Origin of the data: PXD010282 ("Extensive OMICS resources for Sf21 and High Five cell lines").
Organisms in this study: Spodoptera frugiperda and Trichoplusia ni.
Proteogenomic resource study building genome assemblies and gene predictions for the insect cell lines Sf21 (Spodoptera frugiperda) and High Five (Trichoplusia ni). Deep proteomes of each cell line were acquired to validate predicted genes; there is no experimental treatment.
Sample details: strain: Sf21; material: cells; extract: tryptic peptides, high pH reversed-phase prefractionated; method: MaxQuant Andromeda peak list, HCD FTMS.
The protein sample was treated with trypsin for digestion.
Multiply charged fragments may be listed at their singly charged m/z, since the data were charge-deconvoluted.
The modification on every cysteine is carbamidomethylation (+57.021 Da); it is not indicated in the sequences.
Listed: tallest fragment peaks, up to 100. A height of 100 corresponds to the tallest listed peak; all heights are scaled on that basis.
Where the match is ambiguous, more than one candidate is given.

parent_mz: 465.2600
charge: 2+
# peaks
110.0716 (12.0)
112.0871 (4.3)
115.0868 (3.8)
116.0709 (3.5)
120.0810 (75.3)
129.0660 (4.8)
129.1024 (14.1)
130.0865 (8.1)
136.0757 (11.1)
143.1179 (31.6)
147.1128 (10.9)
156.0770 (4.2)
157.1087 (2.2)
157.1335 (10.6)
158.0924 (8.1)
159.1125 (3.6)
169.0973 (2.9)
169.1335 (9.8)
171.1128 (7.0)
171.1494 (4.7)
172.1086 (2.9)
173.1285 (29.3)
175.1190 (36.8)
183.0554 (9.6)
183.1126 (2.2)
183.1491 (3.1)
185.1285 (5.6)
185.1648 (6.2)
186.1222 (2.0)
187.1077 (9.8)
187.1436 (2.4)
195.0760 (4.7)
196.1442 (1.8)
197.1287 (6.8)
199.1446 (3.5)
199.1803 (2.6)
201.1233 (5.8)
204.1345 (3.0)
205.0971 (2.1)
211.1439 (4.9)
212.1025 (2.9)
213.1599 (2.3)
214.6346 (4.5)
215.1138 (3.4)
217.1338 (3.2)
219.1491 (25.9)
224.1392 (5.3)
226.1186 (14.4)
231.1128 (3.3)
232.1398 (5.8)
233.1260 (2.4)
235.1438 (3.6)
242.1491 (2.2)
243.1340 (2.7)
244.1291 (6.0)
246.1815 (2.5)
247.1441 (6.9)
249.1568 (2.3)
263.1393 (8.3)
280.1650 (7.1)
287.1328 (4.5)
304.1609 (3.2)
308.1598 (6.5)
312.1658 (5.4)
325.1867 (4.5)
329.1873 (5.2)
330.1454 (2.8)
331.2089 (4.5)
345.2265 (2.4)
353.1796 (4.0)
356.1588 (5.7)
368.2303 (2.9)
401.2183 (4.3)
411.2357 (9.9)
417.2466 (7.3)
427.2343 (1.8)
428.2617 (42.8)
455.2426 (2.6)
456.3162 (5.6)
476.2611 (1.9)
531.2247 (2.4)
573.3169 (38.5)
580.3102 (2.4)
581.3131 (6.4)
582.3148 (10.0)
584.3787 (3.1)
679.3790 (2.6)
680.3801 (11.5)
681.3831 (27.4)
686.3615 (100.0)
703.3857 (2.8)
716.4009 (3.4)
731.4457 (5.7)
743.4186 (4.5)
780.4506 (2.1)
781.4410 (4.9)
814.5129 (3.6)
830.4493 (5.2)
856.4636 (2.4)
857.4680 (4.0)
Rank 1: VSGLPFPGR (highly likely, 90%)
Mods: none; Calculated mass: 928.5131 Da; Intensity explained: 28%; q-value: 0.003
Explained peaks:
- y_1+, 175.1190
- y_2+, 232.1398
- y_4+, 476.2611
- y_5+, 573.3169
- y_7+, 743.4186
- y_8+, 830.4493
- b_2+, 187.1077
- b_3+, 244.1291
- y_1-H2O+, 157.1087
- y_1-NH3+, 158.0924
- y_2-NH3+, 215.1138
- y_3-NH3+, 312.1658
- b_2-H2O+, 169.0973
- b_3-H2O+, 226.1186
- b_7-H2O+, 680.3801
- a_2+, 159.1125
- R-NH3 immonium, 112.0871
- F immonium, 120.0810